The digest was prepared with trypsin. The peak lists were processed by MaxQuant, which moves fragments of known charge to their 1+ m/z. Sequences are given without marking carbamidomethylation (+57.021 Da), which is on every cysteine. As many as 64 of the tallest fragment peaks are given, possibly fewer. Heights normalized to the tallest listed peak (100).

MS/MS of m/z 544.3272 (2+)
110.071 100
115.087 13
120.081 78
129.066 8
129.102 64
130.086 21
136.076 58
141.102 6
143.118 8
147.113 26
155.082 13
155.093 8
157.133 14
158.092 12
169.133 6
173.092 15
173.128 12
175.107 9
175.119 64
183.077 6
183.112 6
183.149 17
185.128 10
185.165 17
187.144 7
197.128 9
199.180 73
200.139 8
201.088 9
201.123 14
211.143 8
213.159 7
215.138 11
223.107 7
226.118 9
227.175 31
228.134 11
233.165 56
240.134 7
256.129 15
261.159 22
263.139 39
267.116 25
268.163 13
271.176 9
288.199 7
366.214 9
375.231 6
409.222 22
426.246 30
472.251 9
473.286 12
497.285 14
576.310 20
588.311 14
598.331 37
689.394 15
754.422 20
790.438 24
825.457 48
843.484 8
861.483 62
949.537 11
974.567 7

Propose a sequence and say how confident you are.
LLATINSTVR
Confidence: confident, 99%

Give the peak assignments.
199.180 → a2
175.119 → y1
861.483 → y8
227.175 → b2
790.438 → y7
576.310 → y5
689.394 → y6
158.092 → y1-NH3
843.484 → y8-H2O
974.567 → y9
375.231 → y3